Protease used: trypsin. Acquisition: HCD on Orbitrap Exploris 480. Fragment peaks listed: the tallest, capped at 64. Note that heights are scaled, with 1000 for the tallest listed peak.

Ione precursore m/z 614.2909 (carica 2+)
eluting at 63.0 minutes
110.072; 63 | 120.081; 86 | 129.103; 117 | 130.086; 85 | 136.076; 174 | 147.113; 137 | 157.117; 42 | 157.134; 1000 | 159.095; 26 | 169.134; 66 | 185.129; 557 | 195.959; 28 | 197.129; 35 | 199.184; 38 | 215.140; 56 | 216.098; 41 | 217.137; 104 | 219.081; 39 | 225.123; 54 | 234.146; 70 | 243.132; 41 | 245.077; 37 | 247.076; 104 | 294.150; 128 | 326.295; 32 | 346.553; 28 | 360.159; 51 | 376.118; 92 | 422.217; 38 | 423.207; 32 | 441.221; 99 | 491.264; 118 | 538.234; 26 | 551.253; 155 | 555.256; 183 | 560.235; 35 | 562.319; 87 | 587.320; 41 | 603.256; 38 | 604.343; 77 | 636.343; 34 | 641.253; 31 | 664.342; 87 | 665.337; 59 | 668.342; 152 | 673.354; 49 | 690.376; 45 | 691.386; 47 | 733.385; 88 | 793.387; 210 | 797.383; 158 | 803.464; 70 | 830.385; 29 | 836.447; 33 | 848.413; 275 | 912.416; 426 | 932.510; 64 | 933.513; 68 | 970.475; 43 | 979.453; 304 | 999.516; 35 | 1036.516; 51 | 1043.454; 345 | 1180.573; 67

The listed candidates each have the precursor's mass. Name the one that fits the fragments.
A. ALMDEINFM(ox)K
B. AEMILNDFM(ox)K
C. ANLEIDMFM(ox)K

Option A: ALMDEINFM(ox)K.

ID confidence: 99%
Assignments:
ion	m/z
a2	157.13
b2	185.13
y7	912.42
y8	1043.45
y8-CH4SO	979.45
y7-CH4SO	848.41
y4	555.26
y6	797.38
y5	668.34
y1	147.11
y2	294.15
y4-CH4SO	491.26
y1-H2O	129.10
int. MD	247.08
y3	441.22
int. MDE	376.12
y6-CH4SO	733.39
imm F	120.08
y1-NH3	130.09
y5-CH4SO	604.34
int. EI-CO	215.14
int. EI-H2O	225.12
int. LMD	360.16
int. EI	243.13
int. MD-CO	219.08
int. DE	245.08
b5	560.24
y3-H2O	423.21
y4-NH3	538.23